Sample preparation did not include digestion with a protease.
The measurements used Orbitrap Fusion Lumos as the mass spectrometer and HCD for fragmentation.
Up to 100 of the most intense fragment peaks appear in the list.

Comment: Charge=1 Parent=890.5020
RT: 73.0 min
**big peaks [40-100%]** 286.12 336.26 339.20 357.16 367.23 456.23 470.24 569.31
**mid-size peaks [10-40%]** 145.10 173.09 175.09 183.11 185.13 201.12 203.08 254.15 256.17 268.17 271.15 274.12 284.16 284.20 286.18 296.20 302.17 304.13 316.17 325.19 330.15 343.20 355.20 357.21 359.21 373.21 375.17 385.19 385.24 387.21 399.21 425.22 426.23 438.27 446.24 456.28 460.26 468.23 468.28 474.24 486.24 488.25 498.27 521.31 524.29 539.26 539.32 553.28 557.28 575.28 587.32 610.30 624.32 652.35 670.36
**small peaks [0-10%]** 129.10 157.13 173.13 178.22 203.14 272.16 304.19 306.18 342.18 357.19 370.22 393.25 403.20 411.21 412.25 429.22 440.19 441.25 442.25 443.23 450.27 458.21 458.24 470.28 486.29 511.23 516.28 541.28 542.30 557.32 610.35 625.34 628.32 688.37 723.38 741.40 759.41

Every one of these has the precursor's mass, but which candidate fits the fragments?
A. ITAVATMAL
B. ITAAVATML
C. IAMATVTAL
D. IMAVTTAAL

IAMATVTAL, choice C. The b and y ion matches total 7 for A, 4 for B, 9 for C and 5 for D.

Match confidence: 0.99
Explained peaks:
m/z 203.14: y2
m/z 304.19: y3
m/z 185.13: b2
m/z 316.17: b3
m/z 387.21: b4
m/z 488.25: b5
m/z 587.32: b6
m/z 688.37: b7
m/z 759.41: b8
m/z 286.18: y3-H2O
m/z 385.24: y4-H2O
m/z 486.29: y5-H2O
m/z 470.24: b5-H2O
m/z 569.31: b6-H2O
m/z 670.36: b7-H2O
m/z 741.40: b8-H2O
m/z 157.13: a2
m/z 359.21: a4
m/z 460.26: a5
m/z 254.15: int(ATV-H2O)
m/z 272.16: int(ATV)
m/z 274.12: int(AMA)
m/z 284.16: int(TVT-H2O)
m/z 286.12: int(MAT-H2O)
m/z 302.17: int(TVT)
m/z 304.13: int(MAT)
m/z 373.21: int(ATVT)
m/z 375.17: int(AMAT)
m/z 403.20: int(MATV)